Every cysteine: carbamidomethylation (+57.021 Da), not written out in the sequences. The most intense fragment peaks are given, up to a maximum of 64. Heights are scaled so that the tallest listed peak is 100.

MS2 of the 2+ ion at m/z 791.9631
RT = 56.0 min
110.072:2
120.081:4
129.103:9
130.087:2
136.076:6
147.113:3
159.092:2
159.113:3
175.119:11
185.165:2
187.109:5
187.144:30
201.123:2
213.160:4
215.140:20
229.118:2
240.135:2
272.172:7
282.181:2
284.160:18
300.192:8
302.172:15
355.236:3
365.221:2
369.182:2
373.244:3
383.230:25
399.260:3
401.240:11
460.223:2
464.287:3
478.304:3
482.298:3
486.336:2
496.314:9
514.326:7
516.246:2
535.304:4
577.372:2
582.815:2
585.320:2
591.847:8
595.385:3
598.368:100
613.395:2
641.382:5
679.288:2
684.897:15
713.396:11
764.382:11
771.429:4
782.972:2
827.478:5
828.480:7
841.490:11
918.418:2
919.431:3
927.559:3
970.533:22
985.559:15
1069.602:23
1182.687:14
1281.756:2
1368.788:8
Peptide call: TISVLVEKDPGGLVR, confident, 99%
Cleavages seen: 9 of 14
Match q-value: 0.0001
Protein match: Acetolactate synthase small subunit (ilvH, D1J7C0)
Precursor neutral mass: 1581.912 Da
Order not fixed by the main ion series: T1-I2, P10-V14
Ions assigned:
110.072:2 = ?
120.081:4 = ?
129.103:9 = ?
130.087:2 = ?
136.076:6 = ?
147.113:3 = ?
159.092:2 = ?
159.113:3 = int SV-CO
175.119:11 = y1
185.165:2 = int VL-CO
187.109:5 = int SV
187.144:30 = a2
201.123:2 = int IS
213.160:4 = int VL
215.140:20 = b2
229.118:2 = int VE
240.135:2 = ?
272.172:7 = ?
282.181:2 = int ISV-H2O
284.160:18 = b3-H2O
300.192:8 = int ISV
302.172:15 = b3
355.236:3 = ?
365.221:2 = ?
369.182:2 = ?
373.244:3 = a4
383.230:25 = b4-H2O
399.260:3 = int SVLV
401.240:11 = b4
460.223:2 = ?
464.287:3 = ?
478.304:3 = ?
482.298:3 = ?
486.336:2 = ?
496.314:9 = b5-H2O
514.326:7 = b5
516.246:2 = ?
535.304:4 = y10(2+)
577.372:2 = ?
582.815:2 = ?
585.320:2 = ?
591.847:8 = y11(2+)
595.385:3 = b6-H2O
598.368:100 = y6
613.395:2 = b6
641.382:5 = y12(2+)
679.288:2 = ?
684.897:15 = y13(2+)
713.396:11 = y7
764.382:11 = ?
771.429:4 = ?
782.972:2 = ?
827.478:5 = ?
828.480:7 = ?
841.490:11 = y8
918.418:2 = ?
919.431:3 = ?
927.559:3 = ?
970.533:22 = y9
985.559:15 = b9
1069.602:23 = y10
1182.687:14 = y11
1281.756:2 = y12
1368.788:8 = y13

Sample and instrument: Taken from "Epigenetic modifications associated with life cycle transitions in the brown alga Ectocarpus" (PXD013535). Origin (species): Ectocarpus siliculosus. The sample: strain: Ec32; material: histones from isolated nuclei; extract: acid-extracted histones, SDS-PAGE gel band, protease digest. Protein cleavage by trypsin. The instrument was Q Exactive HF-X, and the fragmentation method was HCD.